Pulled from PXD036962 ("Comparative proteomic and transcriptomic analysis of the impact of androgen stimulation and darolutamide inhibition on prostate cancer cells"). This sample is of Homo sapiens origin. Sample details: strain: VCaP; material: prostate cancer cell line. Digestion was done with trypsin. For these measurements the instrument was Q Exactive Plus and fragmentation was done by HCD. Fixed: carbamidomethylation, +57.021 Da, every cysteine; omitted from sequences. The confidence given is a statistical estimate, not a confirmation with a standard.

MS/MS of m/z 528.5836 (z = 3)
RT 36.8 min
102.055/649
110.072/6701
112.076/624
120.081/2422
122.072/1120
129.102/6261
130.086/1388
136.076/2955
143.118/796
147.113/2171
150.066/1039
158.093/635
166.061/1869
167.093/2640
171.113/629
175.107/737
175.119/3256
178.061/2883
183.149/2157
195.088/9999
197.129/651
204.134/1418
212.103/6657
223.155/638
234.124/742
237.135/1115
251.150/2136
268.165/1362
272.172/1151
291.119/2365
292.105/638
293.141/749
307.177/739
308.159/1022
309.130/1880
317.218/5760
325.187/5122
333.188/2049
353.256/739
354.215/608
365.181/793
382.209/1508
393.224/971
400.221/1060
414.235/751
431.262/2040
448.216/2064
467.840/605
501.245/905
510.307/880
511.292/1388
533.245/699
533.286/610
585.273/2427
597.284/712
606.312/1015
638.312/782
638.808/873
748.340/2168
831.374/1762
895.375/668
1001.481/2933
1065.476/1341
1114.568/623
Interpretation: GHNPLGLM(ox)YHDASR
Est. probability: 99%
Competing matches: -
Modifications: oxidation on M8
Calculated monoisotopic mass: 1582.7311 Da
Precursor mass error: -1.3 ppm
Matched intensity: 51%
Bond coverage: 9 of 13
Protein: Thymidine kinase 2, mitochondrial (TK2, O00142)
Species: Homo sapiens
Annotated peaks:
102.055/649 [?]
110.072/6701 [immonium H]
112.076/624 [?]
120.081/2422 [?]
122.072/1120 [?]
129.102/6261 [?]
130.086/1388 [?]
136.076/2955 [immonium Y]
143.118/796 [?]
147.113/2171 [?]
150.066/1039 [?]
158.093/635 [y1-NH3]
166.061/1869 [?]
167.093/2640 [a2]
171.113/629 [?]
175.107/737 [?]
175.119/3256 [y1]
178.061/2883 [?]
183.149/2157 [?]
195.088/9999 [b2]
197.129/651 [?]
204.134/1418 [?]
212.103/6657 [?]
223.155/638 [?]
234.124/742 [?]
237.135/1115 [?]
251.150/2136 [?]
268.165/1362 [PLG internal]
272.172/1151 [?]
291.119/2365 [b3-H2O]
292.105/638 [b3-NH3]
293.141/749 [y5 2+]
307.177/739 [?]
308.159/1022 [?]
309.130/1880 [b3]
317.218/5760 [?]
325.187/5122 [NPL internal]
333.188/2049 [y3]
353.256/739 [?]
354.215/608 [?]
365.181/793 [?]
382.209/1508 [NPLG internal]
393.224/971 [?]
400.221/1060 [?]
414.235/751 [?]
431.262/2040 [?]
448.216/2064 [y4]
467.840/605 [?]
501.245/905 [y9-CH4SO 2+]
510.307/880 [?]
511.292/1388 [?]
533.245/699 [y9 2+]
533.286/610 [?]
585.273/2427 [y5]
597.284/712 [?]
606.312/1015 [y11-CH4SO 2+]
638.312/782 [y11 2+]
638.808/873 [y11 2+ 13C]
748.340/2168 [y6]
831.374/1762 [y7-CH4SO]
895.375/668 [y7]
1001.481/2933 [y9-CH4SO]
1065.476/1341 [y9]
1114.568/623 [y10-CH4SO]